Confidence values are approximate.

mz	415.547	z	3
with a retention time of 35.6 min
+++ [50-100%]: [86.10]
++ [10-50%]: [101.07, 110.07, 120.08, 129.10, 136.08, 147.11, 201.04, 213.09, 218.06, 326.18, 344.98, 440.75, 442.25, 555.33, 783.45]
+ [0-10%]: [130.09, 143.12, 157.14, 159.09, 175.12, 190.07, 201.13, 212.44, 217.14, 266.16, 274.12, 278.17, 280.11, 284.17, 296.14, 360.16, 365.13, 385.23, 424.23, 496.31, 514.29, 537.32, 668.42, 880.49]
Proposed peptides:
  GC(cam)FPDIIGTHK	firm, 99%
Modified residues: carbamidomethylation on C2
Formula: C55H85N15O16S
Explained intensity: 79%
Backbone bonds with an ion: 9 of 10
Source protein: Sorting nexin-9 (SNX9, Q9Y5X1)
Position in protein: 501-511
Species: Homo sapiens
Neutral mass: 1243.619 Da
Order not fixed by the main ion series: G1-C2
What each peak is:
immonium L/I	86.10
immonium H	110.07
immonium F	120.08
y(1)-H2O	129.10
y(1)-NH3	130.09
y(1)	147.11
a(2)	190.07
internal-PD	213.09
b(2)	218.06
y(2)-H2O	266.16
y(5)++	278.17
y(2)	284.17
internal-GTH	296.14
internal-PDI	326.18
internal-FPD	360.16
b(3)	365.13
y(3)	385.23
y(4)-H2O	424.23
y(8)++	440.75
y(4)	442.25
y(9)++	514.29
y(5)-H2O	537.32
y(5)	555.33
y(6)	668.42
y(7)	783.45
y(8)	880.49

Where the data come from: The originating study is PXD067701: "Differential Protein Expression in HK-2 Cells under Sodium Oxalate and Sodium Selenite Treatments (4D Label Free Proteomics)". Sample from Homo sapiens. The sample: strain: HK-2; material: cells. Protein cleavage by trypsin. Run on Q Exactive, fragmented with HCD.